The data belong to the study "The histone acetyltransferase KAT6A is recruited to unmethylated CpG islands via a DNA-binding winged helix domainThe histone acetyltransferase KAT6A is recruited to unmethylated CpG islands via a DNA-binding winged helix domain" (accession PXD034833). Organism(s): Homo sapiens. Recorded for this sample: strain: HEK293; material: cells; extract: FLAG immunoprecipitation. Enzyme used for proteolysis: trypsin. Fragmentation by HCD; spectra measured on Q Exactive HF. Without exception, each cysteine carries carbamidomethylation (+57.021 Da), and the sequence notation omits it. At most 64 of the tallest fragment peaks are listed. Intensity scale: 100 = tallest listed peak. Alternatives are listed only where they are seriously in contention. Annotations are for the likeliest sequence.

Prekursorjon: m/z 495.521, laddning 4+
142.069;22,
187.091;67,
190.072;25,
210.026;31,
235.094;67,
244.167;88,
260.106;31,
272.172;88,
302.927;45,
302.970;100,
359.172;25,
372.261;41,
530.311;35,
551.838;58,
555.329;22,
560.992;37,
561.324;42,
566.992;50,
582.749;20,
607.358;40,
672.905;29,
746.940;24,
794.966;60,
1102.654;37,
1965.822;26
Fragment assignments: y(2) +PK 244.167, y(3) +K 372.261, y(10) 1102.654, y(10)^2 551.838, y(12)^2 +NK 672.905, y(14)^2 +PF 794.966, y(14)^3 530.311, a(2) 235.094, internal MQ 260.106, internal PFN 359.172
Likeliest peptide: MMQPFNKPSGTFIKKPK, 90%
PTMs: none; Matched intensity: 42%; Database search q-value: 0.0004; Protein match: DBIRD complex subunit ZNF326 (ZNF326, Q5BKZ1); Protein's organism: Homo sapiens; Precursor neutral mass: 1978.055 Da; Order not shown by the fragments: M1-Q3, P4-F5, N6-K7, P8-K14, P16-K17